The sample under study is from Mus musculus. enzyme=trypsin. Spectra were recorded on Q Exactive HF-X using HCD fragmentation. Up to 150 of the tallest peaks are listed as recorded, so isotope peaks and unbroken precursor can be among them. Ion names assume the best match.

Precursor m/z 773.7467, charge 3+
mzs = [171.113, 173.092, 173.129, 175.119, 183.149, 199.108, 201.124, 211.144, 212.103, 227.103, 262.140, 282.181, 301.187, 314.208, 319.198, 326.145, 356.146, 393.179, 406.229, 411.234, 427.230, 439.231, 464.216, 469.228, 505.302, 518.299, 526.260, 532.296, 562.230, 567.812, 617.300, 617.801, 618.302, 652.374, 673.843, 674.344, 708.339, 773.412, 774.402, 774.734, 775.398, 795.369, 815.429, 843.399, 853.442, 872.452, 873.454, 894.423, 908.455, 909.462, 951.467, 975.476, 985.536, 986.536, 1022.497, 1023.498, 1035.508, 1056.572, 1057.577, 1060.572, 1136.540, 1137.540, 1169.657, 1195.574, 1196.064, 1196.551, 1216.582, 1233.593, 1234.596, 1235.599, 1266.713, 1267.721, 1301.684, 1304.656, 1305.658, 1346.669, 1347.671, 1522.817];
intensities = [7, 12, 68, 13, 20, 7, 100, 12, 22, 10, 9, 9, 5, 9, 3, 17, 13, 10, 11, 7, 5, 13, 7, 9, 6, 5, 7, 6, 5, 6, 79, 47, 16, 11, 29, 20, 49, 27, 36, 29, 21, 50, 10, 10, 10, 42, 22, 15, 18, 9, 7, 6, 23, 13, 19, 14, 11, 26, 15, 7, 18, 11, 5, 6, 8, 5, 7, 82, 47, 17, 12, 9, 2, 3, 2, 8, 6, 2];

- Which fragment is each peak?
  a2 = 173.092 | y2-NH3 = 201.124 | internal PLA = 282.181 | y3-H2O = 301.187 | y3 = 319.198 | internal PEE = 356.146 | y4 = 406.229 | internal PEEL = 469.228 | y5 = 505.302 | y7 = 815.429 | y8 = 872.452 | y8 13C = 873.454 | y9 = 985.536 | y9 13C = 986.536 | b9-H2O = 1035.508 | y10 = 1056.572 | y10 13C = 1057.577 | y11 = 1169.657 | y12 = 1266.713 | y12 13C = 1267.721 | y14 = 1522.817

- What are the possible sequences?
  1) EAPEELKQQPLALGYFVSTAK: secure, 99%
Further peaks fit a co-eluting peptide: TVLPNNLSPFAMDK (2+, m/z 773.90): y2 = 262.140 | b3 = 314.208 | y3 = 393.179 | y4 = 464.216 | y6 = 708.339 | y7 = 795.369 | y8 = 908.455 | y9 = 1022.497 | y10 = 1136.540 | y11 = 1233.593 | y12 = 1346.669